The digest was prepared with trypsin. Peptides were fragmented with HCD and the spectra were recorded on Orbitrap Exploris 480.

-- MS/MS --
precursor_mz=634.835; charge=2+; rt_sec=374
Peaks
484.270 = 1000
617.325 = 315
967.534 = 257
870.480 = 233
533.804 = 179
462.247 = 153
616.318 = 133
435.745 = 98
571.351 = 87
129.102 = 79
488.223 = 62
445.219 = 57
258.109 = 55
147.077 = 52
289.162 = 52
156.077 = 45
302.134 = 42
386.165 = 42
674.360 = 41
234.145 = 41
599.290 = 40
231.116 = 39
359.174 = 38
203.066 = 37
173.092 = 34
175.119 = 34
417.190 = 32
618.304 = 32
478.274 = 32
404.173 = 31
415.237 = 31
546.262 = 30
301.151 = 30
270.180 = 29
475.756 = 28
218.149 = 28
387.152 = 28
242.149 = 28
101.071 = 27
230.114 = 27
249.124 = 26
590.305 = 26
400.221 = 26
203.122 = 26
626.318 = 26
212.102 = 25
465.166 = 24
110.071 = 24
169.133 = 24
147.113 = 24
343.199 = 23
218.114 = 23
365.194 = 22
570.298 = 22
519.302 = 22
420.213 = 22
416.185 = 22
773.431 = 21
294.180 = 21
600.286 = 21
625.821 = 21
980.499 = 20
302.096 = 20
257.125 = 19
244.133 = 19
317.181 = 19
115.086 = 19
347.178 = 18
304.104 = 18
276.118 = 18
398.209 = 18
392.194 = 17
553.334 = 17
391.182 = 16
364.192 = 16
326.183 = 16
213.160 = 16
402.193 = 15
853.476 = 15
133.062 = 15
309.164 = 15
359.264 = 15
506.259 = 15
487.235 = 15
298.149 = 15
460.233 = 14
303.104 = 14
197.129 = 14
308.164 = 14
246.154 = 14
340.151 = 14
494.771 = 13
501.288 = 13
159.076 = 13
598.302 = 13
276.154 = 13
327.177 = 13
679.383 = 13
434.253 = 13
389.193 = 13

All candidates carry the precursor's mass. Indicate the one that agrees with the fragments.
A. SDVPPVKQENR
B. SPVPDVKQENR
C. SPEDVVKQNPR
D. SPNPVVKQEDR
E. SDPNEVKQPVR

Option A. Matching b and y ions: 13 for A, 6 for B, 2 for C, 1 for D and 3 for E.

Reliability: 99%
Fragment matches:
ion	m/z
y8 2+	484.27
y8	967.53
y7	870.48
y9 2+	533.80
y7 2+	435.75
int(QE)	258.11
y2	289.16
b3	302.13
y5	674.36
b2	203.07
y1	175.12
y4	546.26
y8-NH3 2+	475.76
immonium Q	101.07
int(QE-CO)	230.11
precursor-NH3 2+	626.32
int(VP-CO)	169.13
y6	773.43
int(VPP)	294.18
b9	980.50
int(VP)	197.13